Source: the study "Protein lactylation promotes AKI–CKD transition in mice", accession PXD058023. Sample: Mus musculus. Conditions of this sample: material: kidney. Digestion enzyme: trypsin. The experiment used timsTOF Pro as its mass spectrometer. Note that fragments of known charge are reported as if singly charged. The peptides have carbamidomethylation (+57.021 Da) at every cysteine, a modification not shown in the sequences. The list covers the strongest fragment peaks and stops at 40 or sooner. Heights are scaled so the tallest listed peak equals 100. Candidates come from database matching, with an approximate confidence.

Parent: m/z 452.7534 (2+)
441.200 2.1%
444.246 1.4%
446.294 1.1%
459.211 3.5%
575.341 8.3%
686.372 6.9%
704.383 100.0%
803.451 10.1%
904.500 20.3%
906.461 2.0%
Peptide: TVEEK[Lactyl]VK, leaning, 70%
Observed mass: 903.492 Da
Peak annotations: 704.38 [y5], 904.50 [precursor], 803.45 [y6], 575.34 [y4], 686.37 [y5-H2O], 459.21 [b4], 441.20 [b4-H2O], 446.29 [y3]